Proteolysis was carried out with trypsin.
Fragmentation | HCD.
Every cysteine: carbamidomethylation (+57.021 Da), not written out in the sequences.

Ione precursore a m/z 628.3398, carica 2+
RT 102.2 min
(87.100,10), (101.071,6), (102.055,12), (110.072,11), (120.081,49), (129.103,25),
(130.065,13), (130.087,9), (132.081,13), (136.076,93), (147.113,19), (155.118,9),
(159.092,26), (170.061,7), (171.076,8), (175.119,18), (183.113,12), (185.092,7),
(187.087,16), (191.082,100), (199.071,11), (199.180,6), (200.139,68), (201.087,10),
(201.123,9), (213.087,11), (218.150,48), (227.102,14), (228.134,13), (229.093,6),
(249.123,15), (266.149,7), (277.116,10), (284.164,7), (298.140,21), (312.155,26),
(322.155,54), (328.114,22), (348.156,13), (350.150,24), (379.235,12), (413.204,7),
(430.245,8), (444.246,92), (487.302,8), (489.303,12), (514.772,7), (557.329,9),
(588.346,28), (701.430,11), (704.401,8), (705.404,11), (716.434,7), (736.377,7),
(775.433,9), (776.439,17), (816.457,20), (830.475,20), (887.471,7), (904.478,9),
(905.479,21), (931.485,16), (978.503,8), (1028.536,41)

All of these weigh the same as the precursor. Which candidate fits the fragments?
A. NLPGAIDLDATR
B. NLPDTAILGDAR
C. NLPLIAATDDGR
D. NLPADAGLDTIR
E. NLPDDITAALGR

It is E, NLPDDITAALGR. Matches (b and y ions) = 5 for A, 6 for B, 5 for C, 5 for D and 9 for E.

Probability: 99%
Identified fragments: 175.12 y1, 487.30 y5, 588.35 y6, 701.43 y7, 816.46 y8, 931.49 y9, 1028.54 y10, 514.77 y10++, 228.13 b2, 200.14 a2